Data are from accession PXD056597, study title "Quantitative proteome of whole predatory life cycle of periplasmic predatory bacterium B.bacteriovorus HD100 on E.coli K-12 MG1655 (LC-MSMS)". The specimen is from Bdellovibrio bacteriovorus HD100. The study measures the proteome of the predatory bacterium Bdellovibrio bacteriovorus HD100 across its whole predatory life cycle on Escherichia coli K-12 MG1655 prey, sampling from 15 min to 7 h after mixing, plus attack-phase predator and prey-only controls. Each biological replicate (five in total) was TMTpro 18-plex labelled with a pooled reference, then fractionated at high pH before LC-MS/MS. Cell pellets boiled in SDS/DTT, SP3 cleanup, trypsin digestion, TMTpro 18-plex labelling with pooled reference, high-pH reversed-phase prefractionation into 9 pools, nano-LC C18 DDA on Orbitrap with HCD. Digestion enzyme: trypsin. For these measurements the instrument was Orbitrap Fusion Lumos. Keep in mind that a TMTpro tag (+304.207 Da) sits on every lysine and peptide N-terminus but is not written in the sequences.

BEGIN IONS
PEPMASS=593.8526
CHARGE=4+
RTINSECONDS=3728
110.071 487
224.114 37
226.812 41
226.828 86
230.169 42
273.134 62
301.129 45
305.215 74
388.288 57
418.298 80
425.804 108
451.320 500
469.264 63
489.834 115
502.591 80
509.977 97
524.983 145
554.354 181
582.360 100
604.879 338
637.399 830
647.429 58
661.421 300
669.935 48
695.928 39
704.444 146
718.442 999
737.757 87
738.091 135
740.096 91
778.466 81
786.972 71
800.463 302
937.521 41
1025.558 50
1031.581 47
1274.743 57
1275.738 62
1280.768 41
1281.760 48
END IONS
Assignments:
mz,ion
451.320,y1
637.399,y2
800.463,y3
937.521,y4
469.264,y4^2
418.298,b1
425.804,b2^2
489.834,b3^2
554.354,b4^2
604.879,b5^2
661.421,b6^2
718.442,b7^2
786.972,b8^2
524.983,b8^3
273.134,HY-CO internal
301.129,HY internal
110.071,Imm-H
305.215,whole tag
Peptide call: IKQETLNHYWK
Probability correct: 0.99
Alternative assignments: n/a
Formula: C92[13C]21H177N21[15N]6O27
Calculated mass: 2371.3834 Da
Precursor mass error: -0.9 ppm
Intensity explained: 76%
Bond coverage: 10 of 10
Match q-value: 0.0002